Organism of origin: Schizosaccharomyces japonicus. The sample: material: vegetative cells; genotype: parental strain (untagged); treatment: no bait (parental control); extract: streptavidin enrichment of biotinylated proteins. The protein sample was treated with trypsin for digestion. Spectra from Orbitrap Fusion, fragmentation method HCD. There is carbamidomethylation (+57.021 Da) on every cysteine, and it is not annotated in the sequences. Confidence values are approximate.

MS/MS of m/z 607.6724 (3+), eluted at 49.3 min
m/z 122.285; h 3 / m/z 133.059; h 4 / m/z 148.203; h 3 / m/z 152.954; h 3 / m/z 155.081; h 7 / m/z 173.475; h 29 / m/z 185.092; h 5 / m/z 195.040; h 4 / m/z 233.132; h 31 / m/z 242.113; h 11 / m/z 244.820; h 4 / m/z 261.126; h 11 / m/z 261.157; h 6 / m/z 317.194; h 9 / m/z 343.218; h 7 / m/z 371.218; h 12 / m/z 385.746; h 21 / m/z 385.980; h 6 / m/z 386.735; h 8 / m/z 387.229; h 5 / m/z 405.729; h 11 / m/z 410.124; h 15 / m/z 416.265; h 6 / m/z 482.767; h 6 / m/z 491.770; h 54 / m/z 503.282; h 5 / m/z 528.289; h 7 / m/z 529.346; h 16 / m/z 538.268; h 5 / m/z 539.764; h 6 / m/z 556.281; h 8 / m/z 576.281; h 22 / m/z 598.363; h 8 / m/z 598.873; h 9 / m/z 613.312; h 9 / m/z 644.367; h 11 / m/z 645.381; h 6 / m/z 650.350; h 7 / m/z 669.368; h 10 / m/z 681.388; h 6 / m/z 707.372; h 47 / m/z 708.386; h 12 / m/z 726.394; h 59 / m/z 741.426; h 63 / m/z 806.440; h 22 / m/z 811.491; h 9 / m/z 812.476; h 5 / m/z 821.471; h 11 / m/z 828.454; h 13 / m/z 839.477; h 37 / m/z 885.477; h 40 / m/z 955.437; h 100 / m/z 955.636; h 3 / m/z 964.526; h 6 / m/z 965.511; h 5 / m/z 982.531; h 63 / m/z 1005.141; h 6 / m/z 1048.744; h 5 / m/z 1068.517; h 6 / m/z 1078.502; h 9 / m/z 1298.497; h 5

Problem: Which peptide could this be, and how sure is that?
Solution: {"LHSFAIGLPGSPDLVAAR": "99%"}

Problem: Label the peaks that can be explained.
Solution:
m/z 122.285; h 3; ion ? / m/z 133.059; h 4; ion ? / m/z 148.203; h 3; ion ? / m/z 152.954; h 3; ion ? / m/z 155.081; h 7; ion PG internal / m/z 173.475; h 29; ion ? / m/z 185.092; h 5; ion SP internal / m/z 195.040; h 4; ion ? / m/z 233.132; h 31; ion ? / m/z 242.113; h 11; ion PGS internal / m/z 244.820; h 4; ion ? / m/z 261.126; h 11; ion ? / m/z 261.157; h 6; ion ? / m/z 317.194; h 9; ion y3 / m/z 343.218; h 7; ion ? / m/z 371.218; h 12; ion y7^2 / m/z 385.746; h 21; ion ? / m/z 385.980; h 6; ion ? / m/z 386.735; h 8; ion ? / m/z 387.229; h 5; ion ? / m/z 405.729; h 11; ion y8-H2O^2 / m/z 410.124; h 15; ion ? / m/z 416.265; h 6; ion y4 / m/z 482.767; h 6; ion y10-H2O^2 / m/z 491.770; h 54; ion y10^2 / m/z 503.282; h 5; ion ? / m/z 528.289; h 7; ion a5 / m/z 529.346; h 16; ion y5 / m/z 538.268; h 5; ion b5-H2O / m/z 539.764; h 6; ion ? / m/z 556.281; h 8; ion b5 / m/z 576.281; h 22; ion ? / m/z 598.363; h 8; ion ? / m/z 598.873; h 9; ion ? / m/z 613.312; h 9; ion ? / m/z 644.367; h 11; ion y6 / m/z 645.381; h 6; ion ? / m/z 650.350; h 7; ion ? / m/z 669.368; h 10; ion b6 / m/z 681.388; h 6; ion ? / m/z 707.372; h 47; ion ? / m/z 708.386; h 12; ion b7-H2O / m/z 726.394; h 59; ion b7 / m/z 741.426; h 63; ion y7 / m/z 806.440; h 22; ion ? / m/z 811.491; h 9; ion ? / m/z 812.476; h 5; ion ? / m/z 821.471; h 11; ion b8-H2O / m/z 828.454; h 13; ion y8 / m/z 839.477; h 37; ion b8 / m/z 885.477; h 40; ion y9 / m/z 955.437; h 100; ion ? / m/z 955.636; h 3; ion ? / m/z 964.526; h 6; ion y10-H2O / m/z 965.511; h 5; ion y10-NH3 / m/z 982.531; h 63; ion y10 / m/z 1005.141; h 6; ion ? / m/z 1048.744; h 5; ion ? / m/z 1068.517; h 6; ion ? / m/z 1078.502; h 9; ion ? / m/z 1298.497; h 5; ion ?